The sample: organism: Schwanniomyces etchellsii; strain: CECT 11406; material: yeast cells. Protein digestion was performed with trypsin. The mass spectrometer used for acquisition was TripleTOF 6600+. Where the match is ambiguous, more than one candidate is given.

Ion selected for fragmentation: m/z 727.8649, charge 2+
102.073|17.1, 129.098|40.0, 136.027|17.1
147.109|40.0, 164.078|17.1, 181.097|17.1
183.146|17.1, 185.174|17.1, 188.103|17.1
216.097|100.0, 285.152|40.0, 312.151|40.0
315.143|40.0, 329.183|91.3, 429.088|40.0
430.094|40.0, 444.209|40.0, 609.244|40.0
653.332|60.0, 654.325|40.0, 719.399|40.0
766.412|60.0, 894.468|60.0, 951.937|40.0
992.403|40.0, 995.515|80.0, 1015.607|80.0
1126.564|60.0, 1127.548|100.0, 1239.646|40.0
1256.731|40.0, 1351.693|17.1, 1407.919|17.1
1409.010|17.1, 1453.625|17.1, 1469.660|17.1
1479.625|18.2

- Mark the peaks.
  653.33 y_6 | 766.41 y_7 +L | 894.47 y_8 +Q | 995.52 y_9 +T | 1126.56 y_10 +M | 1239.65 y_11 +L | 216.10 b_2 +NT | 329.18 b_3 +L | 312.15 b_3-NH3 | 188.10 a_2

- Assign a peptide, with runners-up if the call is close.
  #1 NTLMTQLGTSNFK | strong

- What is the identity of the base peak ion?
  m/z 216.097 is b_2: the first 2 residues (NT), charge 1+.